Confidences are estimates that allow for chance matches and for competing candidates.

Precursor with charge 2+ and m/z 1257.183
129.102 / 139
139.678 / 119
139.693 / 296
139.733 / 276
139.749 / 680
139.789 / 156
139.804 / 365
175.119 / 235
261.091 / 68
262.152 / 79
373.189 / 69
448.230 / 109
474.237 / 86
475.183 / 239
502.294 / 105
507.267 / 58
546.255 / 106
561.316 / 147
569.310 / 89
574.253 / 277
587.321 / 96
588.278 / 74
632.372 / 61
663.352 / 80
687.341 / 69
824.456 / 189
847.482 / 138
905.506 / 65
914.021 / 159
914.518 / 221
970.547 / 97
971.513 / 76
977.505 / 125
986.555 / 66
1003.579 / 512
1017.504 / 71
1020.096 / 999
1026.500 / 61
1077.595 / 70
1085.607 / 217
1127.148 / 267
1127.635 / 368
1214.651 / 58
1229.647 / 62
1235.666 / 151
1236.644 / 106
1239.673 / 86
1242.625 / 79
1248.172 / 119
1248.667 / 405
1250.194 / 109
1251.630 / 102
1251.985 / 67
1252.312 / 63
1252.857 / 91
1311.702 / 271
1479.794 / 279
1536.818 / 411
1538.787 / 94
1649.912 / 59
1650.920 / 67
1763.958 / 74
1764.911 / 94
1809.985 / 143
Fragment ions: 175.12 -> y1 +R, 507.27 -> y5, 663.35 -> y7 +GV, 847.48 -> y9 +AL, 1003.58 -> y10 +R, 914.02 -> y18^2, 970.55 -> y19^2 +I, 1020.10 -> y20^2 +V, 1077.60 -> y21^2 +D, 1127.15 -> y22^2 +V, 261.09 -> b2 +ME, 475.18 -> b4 +VD, 574.25 -> b5 +V, 687.34 -> b6 +I, 986.56 -> y10-NH3, 1214.65 -> y12-NH3, 1809.99 -> y18-NH3, 905.51 -> y18-NH3^2, 546.26 -> a5, 1248.17 -> parent-H2O^2, 1248.67 -> parent-NH3^2, 914.52 -> y18^2+i
Candidate sequences:
#1 MEVDVIPTGNLLIDRALGVGGFAR, strong
Modified residues: none; Calculated monoisotopic mass: 2512.3472 Da; Bond coverage: 10 of 23; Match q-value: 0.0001; Protein match: Protein RecA (recA, B2UPW5); Protein positions: 47-70; Taxon: Akkermansia muciniphila; Measured neutral mass: 2512.351 Da
Probably mixed in: MLQTLYNLGPAPEPNLTVLWSR [z=2] - 262.15 -> y2, 373.19 -> b3, 448.23 -> y3, 474.24 -> b4, 561.32 -> y4, 587.32 -> b5, 977.51 -> b8, 1085.61 -> y9, 1311.70 -> y11, 1479.79 -> y13, 1536.82 -> y14

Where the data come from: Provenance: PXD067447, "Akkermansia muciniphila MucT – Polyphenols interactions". The biological source of the sample is Akkermansia muciniphila ATCC BAA-835. The sample: strain: MucT (ATCC BAA-835); material: cells; medium: basal medium; treatment: vehicle control; time: 12 h. Digestion protease: trypsin. Spectra from Orbitrap Exploris 480, fragmentation method HCD.